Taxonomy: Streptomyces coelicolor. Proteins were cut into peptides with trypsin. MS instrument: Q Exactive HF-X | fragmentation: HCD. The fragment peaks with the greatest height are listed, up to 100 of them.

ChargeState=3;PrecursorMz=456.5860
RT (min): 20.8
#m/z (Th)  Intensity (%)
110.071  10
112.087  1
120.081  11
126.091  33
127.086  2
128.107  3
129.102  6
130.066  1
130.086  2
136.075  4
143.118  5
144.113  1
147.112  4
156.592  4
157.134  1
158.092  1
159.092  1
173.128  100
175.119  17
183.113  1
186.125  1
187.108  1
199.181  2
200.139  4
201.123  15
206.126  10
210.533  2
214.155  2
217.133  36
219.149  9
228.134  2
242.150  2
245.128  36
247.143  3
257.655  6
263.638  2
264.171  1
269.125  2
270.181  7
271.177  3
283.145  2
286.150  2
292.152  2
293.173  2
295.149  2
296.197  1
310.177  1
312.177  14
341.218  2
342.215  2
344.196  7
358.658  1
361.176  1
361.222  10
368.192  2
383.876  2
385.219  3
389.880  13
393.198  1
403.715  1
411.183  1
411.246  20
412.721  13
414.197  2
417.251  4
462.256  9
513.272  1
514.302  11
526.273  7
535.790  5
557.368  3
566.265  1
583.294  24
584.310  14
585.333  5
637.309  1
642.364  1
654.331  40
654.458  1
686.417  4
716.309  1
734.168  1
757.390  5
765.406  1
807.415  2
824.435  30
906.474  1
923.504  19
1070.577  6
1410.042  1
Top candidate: SLPFVK(+42.01)AGDVHR (confidence 99%)
Monoisotopic mass: 1366.7357 Da; Precursor mass error: +0.3 ppm; Matched intensity: 82%; Backbone bonds with an ion: 10 of 11; Protein's organism: Streptomyces coelicolor; Observed mass: 1366.736 Da
Assigned peaks: 110.071 -> imm H, 112.087 -> imm R-NH3, 120.081 -> imm F, 126.091 -> imm K(ac)-NH3, 143.118 -> imm K(ac), 156.592 -> y2++, 158.092 -> y1-NH3, 173.128 -> a2, 175.119 -> y1, 183.113 -> b2-H2O, 201.123 -> b2, 206.126 -> y3++, 214.155 -> int K(+42.01)A-CO, 217.133 -> int PF-CO, 219.149 -> int FV-CO, 242.150 -> int K(+42.01)A, 245.128 -> int PF, 247.143 -> int FV, 263.638 -> y4++, 270.181 -> a3, 283.145 -> y5-H2O++, 292.152 -> y5++, 295.149 -> y2-NH3, 312.177 -> y2, 341.218 -> int VK(+42.01)A, 344.196 -> int PFV, 389.880 -> y10+++, 403.715 -> y7-H2O++, 411.246 -> y3, 412.721 -> y7++, 414.197 -> int K(+42.01)AGD, 417.251 -> int FVK(+42.01), 462.256 -> y8++, 514.302 -> int PFVK(+42.01), 526.273 -> y4, 535.790 -> y9++, 566.265 -> y5-NH3, 583.294 -> y5, 637.309 -> y6-NH3, 642.364 -> int PFVK(+42.01)AG, 654.331 -> y6, 807.415 -> y7-NH3, 824.435 -> y7, 906.474 -> y8-NH3, 923.504 -> y8, 1070.577 -> y9